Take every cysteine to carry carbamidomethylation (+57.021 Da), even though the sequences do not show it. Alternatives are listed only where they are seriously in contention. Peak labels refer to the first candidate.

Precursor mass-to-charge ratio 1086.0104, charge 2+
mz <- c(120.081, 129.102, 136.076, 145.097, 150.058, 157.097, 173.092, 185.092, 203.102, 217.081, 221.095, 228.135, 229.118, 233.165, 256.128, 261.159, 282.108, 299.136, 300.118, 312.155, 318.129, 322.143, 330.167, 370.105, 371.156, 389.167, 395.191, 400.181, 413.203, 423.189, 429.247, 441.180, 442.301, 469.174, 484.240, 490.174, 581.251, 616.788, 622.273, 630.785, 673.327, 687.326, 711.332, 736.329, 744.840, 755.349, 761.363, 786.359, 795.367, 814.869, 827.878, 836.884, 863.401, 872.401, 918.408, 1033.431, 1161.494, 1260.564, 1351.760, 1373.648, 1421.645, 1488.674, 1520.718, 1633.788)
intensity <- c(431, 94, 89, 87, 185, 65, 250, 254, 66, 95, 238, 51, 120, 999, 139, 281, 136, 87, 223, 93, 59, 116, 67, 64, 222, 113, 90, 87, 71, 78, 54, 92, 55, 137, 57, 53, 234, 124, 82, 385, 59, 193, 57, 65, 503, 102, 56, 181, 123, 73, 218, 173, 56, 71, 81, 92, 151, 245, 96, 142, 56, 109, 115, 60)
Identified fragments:
y(1) 150.058
y(2) 221.095
y(3) 322.143
y(4) 423.189
b(2) 261.159
b(12) 1421.645
b(12) 2+ 711.332
b(13) 1520.718
b(14) 1633.788
a(2) 233.165
internal PSN 299.136
internal DTT-H2O 300.118
internal LDT-H2O 312.155
internal DTT 318.129
internal LDT 330.167
internal DTTA 389.167
internal PSNT 400.181
F immonium 120.081
Y immonium 136.076
Best candidate: FIPSNTFAHYDQVLDTTAM
Confidence: probable
Molecular formula: C98H143N23O31S
Calculated mass: 2170.0041 Da
Error: +1.0 ppm
Bond coverage: 8 of 18
Precursor neutral mass: 2170.006 Da
Cleavage: one end was not made by the enzyme
Residues whose order the peaks leave open: F1-I2, P3-Q12

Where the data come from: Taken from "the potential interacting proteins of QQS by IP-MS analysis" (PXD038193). The sample was taken from Arabidopsis thaliana. Protease for the digest: trypsin. Instrument: LTQ; fragmentation: HCD.